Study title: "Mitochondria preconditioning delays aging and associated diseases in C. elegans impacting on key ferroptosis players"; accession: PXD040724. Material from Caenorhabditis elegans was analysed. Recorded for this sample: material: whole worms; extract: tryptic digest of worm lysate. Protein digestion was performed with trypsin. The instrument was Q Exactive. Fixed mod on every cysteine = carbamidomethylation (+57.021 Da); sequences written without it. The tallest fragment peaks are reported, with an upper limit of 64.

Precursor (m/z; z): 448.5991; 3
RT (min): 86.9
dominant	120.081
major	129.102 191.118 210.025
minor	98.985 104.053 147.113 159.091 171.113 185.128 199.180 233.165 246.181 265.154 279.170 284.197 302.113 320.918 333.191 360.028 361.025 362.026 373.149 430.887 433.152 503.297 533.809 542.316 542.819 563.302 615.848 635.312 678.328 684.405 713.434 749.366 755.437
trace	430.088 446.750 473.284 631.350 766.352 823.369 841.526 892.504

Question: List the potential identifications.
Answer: LFNQKPLGIWK, probability 0.99

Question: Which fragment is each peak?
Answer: 120.081 is imm(F); 129.102 is y1-H2O; 147.113 is y1; 159.091 is imm(W); 233.165 is a2; 284.197 is internal-LGI; 333.191 is y2; 503.297 is y4; 533.809 is y9-NH3^2+; 542.316 is y9^2+; 542.819 is y9^2+ 13C; 615.848 is y10^2+; 631.350 is b5; 713.434 is y6; 841.526 is y7

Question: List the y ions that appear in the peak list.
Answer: y1, y2, y4, y6, y7, y9 and y10.

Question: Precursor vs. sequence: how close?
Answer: The mass error is -0.5 ppm, as the calculated m/z is 448.5993.

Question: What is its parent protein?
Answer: Small ribosomal subunit protein mS31 (mrps-31, Q09261), residues 231 to 241.